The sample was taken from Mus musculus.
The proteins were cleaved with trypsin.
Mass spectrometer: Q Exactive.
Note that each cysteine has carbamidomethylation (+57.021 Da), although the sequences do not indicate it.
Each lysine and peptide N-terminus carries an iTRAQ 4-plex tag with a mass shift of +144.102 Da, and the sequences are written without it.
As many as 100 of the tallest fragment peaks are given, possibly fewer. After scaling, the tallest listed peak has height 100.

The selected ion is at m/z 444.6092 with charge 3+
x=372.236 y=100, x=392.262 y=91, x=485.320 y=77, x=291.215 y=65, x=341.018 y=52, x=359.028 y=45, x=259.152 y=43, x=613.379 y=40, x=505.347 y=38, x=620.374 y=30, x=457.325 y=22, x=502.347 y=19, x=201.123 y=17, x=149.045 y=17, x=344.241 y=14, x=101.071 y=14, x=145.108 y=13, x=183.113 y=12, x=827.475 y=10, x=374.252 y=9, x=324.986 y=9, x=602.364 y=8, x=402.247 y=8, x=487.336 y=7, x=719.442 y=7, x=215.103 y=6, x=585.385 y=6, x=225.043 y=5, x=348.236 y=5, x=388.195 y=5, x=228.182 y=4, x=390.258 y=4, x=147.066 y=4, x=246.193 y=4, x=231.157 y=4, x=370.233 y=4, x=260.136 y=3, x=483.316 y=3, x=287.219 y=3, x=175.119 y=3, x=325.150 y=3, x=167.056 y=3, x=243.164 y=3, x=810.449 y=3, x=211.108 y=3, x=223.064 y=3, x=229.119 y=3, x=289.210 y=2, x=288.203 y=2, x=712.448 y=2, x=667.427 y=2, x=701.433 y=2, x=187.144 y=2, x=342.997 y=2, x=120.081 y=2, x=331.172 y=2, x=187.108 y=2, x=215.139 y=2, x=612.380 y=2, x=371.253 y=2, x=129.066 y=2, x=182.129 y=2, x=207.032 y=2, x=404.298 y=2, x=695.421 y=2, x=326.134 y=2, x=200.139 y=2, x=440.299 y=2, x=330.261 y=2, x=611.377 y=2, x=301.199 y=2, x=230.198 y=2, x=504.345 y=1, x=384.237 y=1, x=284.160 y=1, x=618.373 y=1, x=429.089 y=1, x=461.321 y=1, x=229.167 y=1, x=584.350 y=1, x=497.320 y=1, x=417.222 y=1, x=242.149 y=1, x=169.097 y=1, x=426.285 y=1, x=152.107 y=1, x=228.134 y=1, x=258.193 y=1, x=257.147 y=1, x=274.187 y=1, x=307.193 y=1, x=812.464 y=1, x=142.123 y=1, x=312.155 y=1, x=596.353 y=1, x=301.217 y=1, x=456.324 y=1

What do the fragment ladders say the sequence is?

Precursor: m/z 444.6092; charge: 3+; neutral mass: 1330.806 Da.

In the y series, reading runs from the C-terminus and begins at water plus a proton (19.018):
y1 291.215: +272.197 = K(+144.10)
y2 392.262: +101.047 = T
y3 505.347: +113.085 = L/I
y4 620.374: +115.027 = D
y5 719.442: +99.068 = V
Last y ion to MH+: 612.37 = a gap of unknown composition

Series: b; read from: N-terminus; start: a proton (1.007):
b1 259.152: +258.145 = N with the terminal +144.10
b2 372.236: +113.084 = L/I
b3 485.320: +113.084 = L/I
b4 613.379: +128.059 = Q
b5 712.448: +99.069 = V
b6 827.475: +115.027 = D
What is left from the last b ion to MH+ less water: 486.33 = a gap of unknown composition

The matched sequence, NLLQVDLTK, has a theoretical mass of 1330.806 Da. Caveat: nothing in these steps tells L from I.

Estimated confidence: firm
Fragment assignments: 372.236 = b2 | 392.262 = y2 | 485.320 = b3 | 291.215 = y1 | 259.152 = b1 | 613.379 = b4 | 505.347 = y3 | 620.374 = y4 | 457.325 = a3 | 201.123 = internal DL-CO | 344.241 = a2 | 101.071 = immonium Q | 145.108 = whole tag | 827.475 = b6 | 374.252 = y2-H2O | 602.364 = y4-H2O | 487.336 = y3-H2O | 719.442 = y5 | 215.103 = internal VD | 585.385 = a4 | 231.157 = a1 | 810.449 = b6-NH3 | 229.119 = internal DL | 712.448 = b5 | 701.433 = y5-H2O | 187.144 = internal LT-CO | 187.108 = internal VD-CO | 215.139 = internal LT | 695.421 = b5-NH3 | 200.139 = internal QV-CO | 242.149 = internal LQ | 228.134 = internal QV | 274.187 = y1-NH3 | 596.353 = b4-NH3